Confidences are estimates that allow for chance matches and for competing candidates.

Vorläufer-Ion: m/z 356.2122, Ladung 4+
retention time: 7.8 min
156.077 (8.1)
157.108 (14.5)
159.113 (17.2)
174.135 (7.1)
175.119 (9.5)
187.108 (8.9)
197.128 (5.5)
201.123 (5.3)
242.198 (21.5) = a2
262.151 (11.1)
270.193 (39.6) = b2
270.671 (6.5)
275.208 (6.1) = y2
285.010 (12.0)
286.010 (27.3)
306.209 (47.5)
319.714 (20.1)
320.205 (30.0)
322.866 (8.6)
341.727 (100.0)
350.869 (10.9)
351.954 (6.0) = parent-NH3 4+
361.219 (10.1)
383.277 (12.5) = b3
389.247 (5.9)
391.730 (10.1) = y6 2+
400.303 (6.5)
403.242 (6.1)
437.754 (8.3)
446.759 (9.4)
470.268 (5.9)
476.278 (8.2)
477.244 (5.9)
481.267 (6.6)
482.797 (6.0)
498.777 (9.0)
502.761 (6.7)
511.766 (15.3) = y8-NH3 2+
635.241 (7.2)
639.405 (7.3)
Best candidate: RILQEHEQIKK
Estimated confidence: strong
Formula: C62H108N20O18; Calculated mass: 1420.8150 Da; Explained intensity: 19%; Bonds covered: 4 of 10; From protein: Eukaryotic translation initiation factor 3 subunit A (EIF3A, Q14152); Organism: Homo sapiens; Measured neutral mass: 1420.820 Da; Order taken from the database: R1-I2, Q4-E5, H6-I9

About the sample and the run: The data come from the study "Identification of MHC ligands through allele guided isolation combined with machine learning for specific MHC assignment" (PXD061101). The sample was prepared from Homo sapiens. Experimental condition: strain: LP-1; material: cell line MHC class I immunopeptides; extract: 35% acetonitrile C18 elution. Peptides analyzed as is, no protease digest. Tandem mass spectra were obtained on Q Exactive by means of HCD fragmentation.